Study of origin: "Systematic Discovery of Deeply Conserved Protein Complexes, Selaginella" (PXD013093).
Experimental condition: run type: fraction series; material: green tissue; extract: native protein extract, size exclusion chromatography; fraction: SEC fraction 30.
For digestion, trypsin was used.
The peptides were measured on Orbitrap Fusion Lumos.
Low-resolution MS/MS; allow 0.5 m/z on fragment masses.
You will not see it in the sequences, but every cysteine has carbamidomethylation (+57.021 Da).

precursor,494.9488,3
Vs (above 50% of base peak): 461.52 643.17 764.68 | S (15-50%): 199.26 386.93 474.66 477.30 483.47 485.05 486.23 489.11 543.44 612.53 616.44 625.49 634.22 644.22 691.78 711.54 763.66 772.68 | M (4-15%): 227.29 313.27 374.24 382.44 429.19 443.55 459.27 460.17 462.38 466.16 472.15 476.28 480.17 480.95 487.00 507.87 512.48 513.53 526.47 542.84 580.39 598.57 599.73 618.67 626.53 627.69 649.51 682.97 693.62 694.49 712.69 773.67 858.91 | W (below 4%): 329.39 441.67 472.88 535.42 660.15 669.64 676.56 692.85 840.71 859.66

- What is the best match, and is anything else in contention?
    TPSLAAGLFLDHLK (prob. 99%)

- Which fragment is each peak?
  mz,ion
643.17,y12++
461.52,y13+++
625.49,y5
386.93,y6++
691.78,y13++
486.23,b10++
489.11,precursor-H2O+++
711.54,b8
199.26,b2
772.68,y6
612.53,b12++
626.53,y5 13C
580.39,b7-H2O
512.48,y4
599.73,y11++
712.69,b8 13C
443.55,y7++
598.57,b7
313.27,y5++
542.84,y10++
472.15,y8++

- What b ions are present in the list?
  b2, b7, b8, b10 and b12.

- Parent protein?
  Laminin G domain-containing protein (SELMODRAFT_445106, D8SFM0), residues 505 to 518; number of other genes with the same peptide: 4.

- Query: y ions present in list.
  y4, y5, y6, y7, y8, y10, y11, y12 and y13.